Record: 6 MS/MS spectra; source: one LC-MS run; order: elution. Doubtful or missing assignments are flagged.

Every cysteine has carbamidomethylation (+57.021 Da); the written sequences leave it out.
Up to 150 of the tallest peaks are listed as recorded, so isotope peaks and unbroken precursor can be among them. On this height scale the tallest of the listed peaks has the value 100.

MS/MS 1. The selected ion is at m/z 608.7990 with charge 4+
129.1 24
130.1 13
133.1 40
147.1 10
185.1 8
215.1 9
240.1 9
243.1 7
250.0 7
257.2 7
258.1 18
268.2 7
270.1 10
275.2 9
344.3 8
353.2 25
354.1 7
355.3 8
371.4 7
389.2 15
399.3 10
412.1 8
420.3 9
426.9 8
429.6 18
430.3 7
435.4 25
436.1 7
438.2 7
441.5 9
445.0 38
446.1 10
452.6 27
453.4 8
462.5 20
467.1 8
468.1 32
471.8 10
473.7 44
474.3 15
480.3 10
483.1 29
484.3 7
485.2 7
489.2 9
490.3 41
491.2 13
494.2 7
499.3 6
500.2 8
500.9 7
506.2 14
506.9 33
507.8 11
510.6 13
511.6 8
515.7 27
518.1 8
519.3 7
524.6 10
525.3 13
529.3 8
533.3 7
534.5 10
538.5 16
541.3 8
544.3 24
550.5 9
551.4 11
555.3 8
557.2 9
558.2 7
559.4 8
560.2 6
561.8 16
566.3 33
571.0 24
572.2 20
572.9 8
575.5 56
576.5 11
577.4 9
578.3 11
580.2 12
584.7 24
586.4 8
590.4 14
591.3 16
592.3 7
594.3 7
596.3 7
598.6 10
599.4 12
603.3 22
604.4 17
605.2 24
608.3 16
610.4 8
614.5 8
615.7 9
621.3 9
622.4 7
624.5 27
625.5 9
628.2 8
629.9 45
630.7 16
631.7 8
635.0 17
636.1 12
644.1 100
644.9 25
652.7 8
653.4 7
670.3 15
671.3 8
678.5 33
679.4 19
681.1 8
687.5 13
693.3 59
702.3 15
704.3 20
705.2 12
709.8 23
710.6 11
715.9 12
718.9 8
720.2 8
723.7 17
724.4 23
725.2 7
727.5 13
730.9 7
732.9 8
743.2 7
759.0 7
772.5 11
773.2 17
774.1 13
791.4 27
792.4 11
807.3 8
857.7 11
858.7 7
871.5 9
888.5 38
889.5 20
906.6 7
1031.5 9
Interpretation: RLT[+79.9663]VSNNRPEHCPSTITNQK [0.85]; else RLTVS[+79.9663]NNRPEHCPSTITNQK [0.15]
These differ only in where the modification sits.
Cleavages seen: 10 of 19
Peak identities, taking the likeliest candidate: y1 147.1 | y2 275.2 | y3 389.2 | y4 490.3 | y5 603.3 | y6 704.3 | y7 791.4 | y8 888.5 | y8^2 445.0 | b10^2 624.5 | b11^2 693.3 | y2-H2O 257.2 | b4-NH3 533.3 | b6-H3PO4 653.4 | b10-H3PO4^2 575.5 | b11-H3PO4^2 644.1 | a1 or y1-H2O 129.1 | b2 or b5-H3PO4^2 270.1 | b8-H3PO4^2 or b11^3 462.5 | y4+i 491.2 | y7+i 792.4 | y8+i 889.5

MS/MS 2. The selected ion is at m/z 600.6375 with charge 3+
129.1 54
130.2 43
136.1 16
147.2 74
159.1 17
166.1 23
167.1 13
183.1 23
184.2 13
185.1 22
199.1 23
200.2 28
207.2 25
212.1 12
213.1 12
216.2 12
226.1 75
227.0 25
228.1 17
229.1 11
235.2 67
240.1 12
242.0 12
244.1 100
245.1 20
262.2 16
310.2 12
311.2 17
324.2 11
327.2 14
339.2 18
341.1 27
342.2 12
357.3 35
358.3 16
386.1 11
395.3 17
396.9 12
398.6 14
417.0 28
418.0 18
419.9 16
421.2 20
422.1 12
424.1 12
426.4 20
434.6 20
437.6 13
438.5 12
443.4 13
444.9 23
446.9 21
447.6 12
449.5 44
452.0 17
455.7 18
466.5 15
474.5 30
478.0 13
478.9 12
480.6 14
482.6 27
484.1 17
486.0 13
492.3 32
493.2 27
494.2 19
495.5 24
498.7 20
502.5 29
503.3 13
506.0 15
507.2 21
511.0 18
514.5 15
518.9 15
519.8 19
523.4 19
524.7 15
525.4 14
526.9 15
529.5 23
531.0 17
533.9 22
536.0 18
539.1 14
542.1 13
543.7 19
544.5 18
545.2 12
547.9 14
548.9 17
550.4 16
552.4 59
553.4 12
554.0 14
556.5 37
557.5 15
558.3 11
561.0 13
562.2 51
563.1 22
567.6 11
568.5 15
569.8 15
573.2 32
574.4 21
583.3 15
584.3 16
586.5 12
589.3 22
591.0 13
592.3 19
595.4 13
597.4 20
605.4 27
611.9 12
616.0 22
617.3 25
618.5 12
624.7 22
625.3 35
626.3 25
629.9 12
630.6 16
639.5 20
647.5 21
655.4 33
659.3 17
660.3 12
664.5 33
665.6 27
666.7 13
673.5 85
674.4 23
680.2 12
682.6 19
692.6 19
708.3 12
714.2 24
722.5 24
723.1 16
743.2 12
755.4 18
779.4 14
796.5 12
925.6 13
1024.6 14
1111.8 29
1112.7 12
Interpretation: ENLPHSVAGTRNS[+79.9663]PLK [0.80]; else ENLPHS[+79.9663]VAGTRNSPLK [0.10]; else ENLPHSVAGT[+79.9663]RNSPLK [0.05]
These differ only in where the modification sits.
Peak identities, taking the likeliest candidate: y1 147.2 | y10^2 562.2 | y11^2 605.4 | b2 244.1 | y1-H2O 129.1 | y11-H3PO4^2 556.5 | b2-H2O 226.1 | y3 or b3 357.3 | b13-H3PO4^2 or y13-H3PO4^2 673.5

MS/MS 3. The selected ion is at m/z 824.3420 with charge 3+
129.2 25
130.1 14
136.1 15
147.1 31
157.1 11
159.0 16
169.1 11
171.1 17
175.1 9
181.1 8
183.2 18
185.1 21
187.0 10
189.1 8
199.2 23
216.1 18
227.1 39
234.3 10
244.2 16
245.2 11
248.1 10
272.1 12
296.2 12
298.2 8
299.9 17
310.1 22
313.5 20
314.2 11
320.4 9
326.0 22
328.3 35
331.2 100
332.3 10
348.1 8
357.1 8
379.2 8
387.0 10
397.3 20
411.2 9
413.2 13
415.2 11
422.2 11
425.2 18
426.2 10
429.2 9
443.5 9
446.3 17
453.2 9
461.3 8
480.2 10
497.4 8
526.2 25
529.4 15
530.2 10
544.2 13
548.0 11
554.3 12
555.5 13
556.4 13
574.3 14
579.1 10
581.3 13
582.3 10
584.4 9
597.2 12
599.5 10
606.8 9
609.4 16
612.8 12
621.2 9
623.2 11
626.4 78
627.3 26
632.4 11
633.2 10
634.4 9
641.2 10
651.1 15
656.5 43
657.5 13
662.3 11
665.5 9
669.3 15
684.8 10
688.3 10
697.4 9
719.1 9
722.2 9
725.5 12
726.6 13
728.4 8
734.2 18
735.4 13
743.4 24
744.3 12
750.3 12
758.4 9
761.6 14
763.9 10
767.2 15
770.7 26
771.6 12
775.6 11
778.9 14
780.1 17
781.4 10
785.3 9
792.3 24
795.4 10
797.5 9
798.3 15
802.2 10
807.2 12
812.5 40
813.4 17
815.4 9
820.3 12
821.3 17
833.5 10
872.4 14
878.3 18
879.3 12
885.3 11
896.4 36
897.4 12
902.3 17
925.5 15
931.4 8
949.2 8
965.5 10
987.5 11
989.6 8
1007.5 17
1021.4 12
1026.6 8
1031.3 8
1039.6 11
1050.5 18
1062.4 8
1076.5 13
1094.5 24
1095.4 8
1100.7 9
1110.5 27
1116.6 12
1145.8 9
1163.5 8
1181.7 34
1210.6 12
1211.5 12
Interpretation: TS[+79.9663]TPETSEPESEEDESPIDPSK [0.35]; else TST[+79.9663]PETSEPESEEDESPIDPSK [0.25]; else T[+79.9663]STPETSEPESEEDESPIDPSK [0.15]; else TSTPETSEPES[+79.9663]EEDESPIDPSK [0.10]; else another sequence or form [0.15]
These differ only in where the modification sits.
Peak identities, taking the likeliest candidate: y1 147.1 | y2 234.3 | y3 331.2 | y4 446.3 | y6 656.5 | y7 743.4 | y8 872.4 | y9 987.5 | y10 1116.6 | y11^2 623.2 | y14^2 780.1 | b2-H3PO4 171.1 | b3-H3PO4 272.1 | y6+i 657.5 | y7+i 744.3

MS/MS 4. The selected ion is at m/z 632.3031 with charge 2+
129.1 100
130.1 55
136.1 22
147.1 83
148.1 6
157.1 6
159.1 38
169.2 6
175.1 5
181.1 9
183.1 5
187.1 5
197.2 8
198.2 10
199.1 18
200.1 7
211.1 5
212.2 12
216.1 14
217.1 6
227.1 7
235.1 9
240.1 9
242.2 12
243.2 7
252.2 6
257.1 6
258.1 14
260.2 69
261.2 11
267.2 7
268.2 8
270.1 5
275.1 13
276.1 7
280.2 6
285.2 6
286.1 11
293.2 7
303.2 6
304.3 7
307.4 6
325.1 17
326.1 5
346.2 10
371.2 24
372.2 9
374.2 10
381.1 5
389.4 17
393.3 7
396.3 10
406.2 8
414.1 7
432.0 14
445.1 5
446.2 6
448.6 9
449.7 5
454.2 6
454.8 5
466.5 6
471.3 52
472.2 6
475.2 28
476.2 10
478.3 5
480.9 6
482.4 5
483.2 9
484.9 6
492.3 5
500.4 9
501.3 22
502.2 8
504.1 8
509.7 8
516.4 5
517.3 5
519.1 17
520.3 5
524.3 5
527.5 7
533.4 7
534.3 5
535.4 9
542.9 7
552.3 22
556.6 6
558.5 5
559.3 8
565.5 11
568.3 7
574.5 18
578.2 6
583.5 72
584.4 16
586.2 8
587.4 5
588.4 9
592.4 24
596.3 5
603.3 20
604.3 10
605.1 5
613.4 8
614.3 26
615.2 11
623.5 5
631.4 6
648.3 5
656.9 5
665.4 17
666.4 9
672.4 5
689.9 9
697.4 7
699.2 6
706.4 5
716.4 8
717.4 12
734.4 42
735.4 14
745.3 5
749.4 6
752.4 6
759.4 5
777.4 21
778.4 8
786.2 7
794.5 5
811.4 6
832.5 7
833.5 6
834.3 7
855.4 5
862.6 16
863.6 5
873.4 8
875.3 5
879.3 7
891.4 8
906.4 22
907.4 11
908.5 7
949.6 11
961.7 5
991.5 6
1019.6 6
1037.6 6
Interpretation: [+42.0106]-SSSKS[+79.9663]LYELK [0.99]
Cleavages seen: 5 of 9; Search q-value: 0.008
Peak identities: y1 147.1 | y2 260.2 | y3 389.4 | y4 552.3 | y5 665.4 | b7 875.3 | y1-H2O 129.1 | y2-H2O 242.2 | y6-H3PO4 734.4 | y7-H3PO4 862.6 | y8-H3PO4 949.6 | b2-H2O 199.1 | b3-H2O 286.1 | b4-H2O 414.1 | b5-H3PO4 501.3 | b6-H3PO4 614.3 | b7-H3PO4 777.4 | b8-H3PO4 906.4 | b9-H3PO4 1019.6 | prec-H3PO4^2 583.5 | Y immonium 136.1 | b5-H3PO4+i 502.2 | b6-H3PO4+i 615.2 | y5+i 666.4 | y6-H3PO4+i 735.4 | b7-H3PO4+i 778.4 | y7-H3PO4+i 863.6 | b8-H3PO4+i 907.4

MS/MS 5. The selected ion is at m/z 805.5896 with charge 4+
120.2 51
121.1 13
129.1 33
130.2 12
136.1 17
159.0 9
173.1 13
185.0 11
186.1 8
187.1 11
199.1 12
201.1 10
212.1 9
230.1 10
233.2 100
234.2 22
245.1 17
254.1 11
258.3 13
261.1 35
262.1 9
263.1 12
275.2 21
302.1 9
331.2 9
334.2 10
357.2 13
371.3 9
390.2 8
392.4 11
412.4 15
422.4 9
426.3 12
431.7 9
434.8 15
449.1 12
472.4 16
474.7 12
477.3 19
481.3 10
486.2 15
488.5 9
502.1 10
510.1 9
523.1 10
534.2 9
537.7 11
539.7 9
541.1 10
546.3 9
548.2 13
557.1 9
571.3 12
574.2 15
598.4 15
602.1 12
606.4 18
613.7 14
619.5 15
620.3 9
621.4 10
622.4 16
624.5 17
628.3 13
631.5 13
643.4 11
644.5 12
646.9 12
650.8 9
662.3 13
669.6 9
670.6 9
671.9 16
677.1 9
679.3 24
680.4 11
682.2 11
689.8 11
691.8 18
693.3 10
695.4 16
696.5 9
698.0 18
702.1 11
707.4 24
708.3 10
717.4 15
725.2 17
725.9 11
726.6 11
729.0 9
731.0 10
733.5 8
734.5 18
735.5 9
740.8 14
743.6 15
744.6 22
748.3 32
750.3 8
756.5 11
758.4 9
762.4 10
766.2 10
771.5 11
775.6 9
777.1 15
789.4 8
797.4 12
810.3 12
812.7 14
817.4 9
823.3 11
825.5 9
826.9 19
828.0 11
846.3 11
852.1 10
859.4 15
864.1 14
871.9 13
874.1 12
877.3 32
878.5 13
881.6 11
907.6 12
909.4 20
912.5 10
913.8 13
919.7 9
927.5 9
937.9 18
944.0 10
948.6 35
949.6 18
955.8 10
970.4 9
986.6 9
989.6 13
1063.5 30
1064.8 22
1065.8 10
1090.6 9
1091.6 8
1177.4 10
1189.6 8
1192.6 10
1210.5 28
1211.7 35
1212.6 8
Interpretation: FIEATKES[+79.9663]DEDSDADEFFDAEEAASDKK [0.50]; else FIEAT[+79.9663]KESDEDSDADEFFDAEEAASDKK [0.45]
These differ only in where the modification sits.
Peak identities, taking the likeliest candidate: y2 275.2 | y4 477.3 | y7 748.3 | y8 877.3 | y9 948.6 | y10 1063.5 | y11 1210.5 | y17^2 937.9 | b2 261.1 | y1-H2O 129.1 | a2 233.2 | y3 or b3 390.2 | F immonium 120.2 | y8+i 878.5 | y9+i 949.6

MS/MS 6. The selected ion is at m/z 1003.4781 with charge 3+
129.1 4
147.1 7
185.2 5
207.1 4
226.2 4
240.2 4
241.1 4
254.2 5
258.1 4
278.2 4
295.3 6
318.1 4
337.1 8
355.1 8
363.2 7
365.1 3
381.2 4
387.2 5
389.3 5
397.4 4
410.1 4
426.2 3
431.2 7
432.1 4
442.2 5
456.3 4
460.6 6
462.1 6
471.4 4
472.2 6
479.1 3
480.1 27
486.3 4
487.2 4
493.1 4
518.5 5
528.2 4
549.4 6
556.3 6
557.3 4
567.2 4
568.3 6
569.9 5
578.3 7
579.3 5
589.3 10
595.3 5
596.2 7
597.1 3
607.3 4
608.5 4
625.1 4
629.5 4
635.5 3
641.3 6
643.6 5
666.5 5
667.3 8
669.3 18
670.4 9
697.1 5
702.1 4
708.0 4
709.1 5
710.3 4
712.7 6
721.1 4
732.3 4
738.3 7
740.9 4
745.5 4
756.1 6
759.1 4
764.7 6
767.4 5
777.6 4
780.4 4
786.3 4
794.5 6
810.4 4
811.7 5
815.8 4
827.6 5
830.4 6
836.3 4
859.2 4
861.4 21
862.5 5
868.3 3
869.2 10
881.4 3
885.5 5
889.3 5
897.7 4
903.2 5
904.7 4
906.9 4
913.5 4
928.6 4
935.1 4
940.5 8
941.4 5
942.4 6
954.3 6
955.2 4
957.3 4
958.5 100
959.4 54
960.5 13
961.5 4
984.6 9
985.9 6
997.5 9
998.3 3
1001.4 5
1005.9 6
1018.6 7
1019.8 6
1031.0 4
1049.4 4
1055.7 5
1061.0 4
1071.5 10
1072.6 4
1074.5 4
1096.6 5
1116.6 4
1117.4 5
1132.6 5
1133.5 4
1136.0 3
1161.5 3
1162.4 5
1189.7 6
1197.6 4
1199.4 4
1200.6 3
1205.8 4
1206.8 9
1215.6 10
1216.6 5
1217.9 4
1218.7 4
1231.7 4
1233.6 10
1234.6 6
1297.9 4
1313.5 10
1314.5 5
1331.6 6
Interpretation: TRTQS[+79.9663]ISFDNTPSSTSFIPPTNSVSEK [0.45]; else T[+79.9663]RTQSISFDNTPSSTSFIPPTNSVSEK [0.25]; else TRTQSIS[+79.9663]FDNTPSSTSFIPPTNSVSEK [0.15]; else TRT[+79.9663]QSISFDNTPSSTSFIPPTNSVSEK [0.10]
These differ only in where the modification sits.
Peak identities, taking the likeliest candidate: y1 147.1 | y3 363.2 | y5 549.4 | y8 861.4 | y9 958.5 | y9^2 480.1 | y10 1071.5 | y11 1218.7 | b6 767.4 | b8 1001.4 | b9 1116.6 | b11 1331.6 | y9-H2O 940.5 | b2-H2O 240.2 | b5-H3PO4 556.3 | b6-H3PO4 669.3 | b11-H3PO4 1233.6 | b11-H2O 1313.5 | prec-H2O^3 997.5 | b6-H3PO4+i 670.4 | y8+i 862.5 | y9+i 959.4 | y10+i 1072.6 | b11-H3PO4+i 1234.6

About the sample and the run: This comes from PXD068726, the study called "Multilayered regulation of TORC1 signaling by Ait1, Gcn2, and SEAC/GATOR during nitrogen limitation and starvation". Species: Saccharomyces cerevisiae. Protease for the digest: trypsin. Analysis was carried out on Orbitrap Fusion Lumos. Expect fragment mass errors of up to 0.5 m/z.